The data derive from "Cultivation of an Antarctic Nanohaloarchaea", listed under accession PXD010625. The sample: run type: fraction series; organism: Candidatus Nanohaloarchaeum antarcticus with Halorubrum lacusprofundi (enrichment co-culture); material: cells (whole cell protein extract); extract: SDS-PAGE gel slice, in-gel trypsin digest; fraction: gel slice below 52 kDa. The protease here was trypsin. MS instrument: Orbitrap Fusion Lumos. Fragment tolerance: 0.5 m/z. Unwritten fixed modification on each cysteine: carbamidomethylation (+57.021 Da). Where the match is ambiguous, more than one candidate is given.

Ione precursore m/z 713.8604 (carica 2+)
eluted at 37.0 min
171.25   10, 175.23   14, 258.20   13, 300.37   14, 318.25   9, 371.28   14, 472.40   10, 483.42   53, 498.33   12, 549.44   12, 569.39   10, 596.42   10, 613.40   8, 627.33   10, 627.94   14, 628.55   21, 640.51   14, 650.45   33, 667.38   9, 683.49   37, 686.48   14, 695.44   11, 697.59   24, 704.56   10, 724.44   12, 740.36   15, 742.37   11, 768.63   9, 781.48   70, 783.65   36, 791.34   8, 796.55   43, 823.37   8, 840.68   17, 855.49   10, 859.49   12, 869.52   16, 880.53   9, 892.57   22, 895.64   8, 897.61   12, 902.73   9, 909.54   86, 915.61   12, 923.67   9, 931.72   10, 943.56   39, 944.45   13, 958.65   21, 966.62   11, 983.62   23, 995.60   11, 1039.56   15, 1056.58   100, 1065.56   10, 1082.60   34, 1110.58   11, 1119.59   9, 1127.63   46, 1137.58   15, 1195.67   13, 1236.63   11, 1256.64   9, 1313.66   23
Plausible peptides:
#1 LGEAFQMTNFIR 0.95
Molecular formula: C64H99N17O18S; Theoretical neutral mass: 1425.7075 Da; Precursor mass error: -0.9 ppm; Share of listed intensity explained: 37%; Measured neutral mass: 1425.706 Da; Residues the ladder does not order: N9-I11
Annotation: 1056.58 (y8+) | 909.54 (y7+) | 781.48 (y6+) | 1127.63 (y9+) | 650.45 (y5+) | 1313.66 (y11+) | 1039.56 (y8-NH3+) | 371.28 (b4+) | 300.37 (b3+) | 175.23 (y1+) | 549.44 (y4+) | 1110.58 (y9-NH3+) | 171.25 (b2+) | 1256.64 (y10+)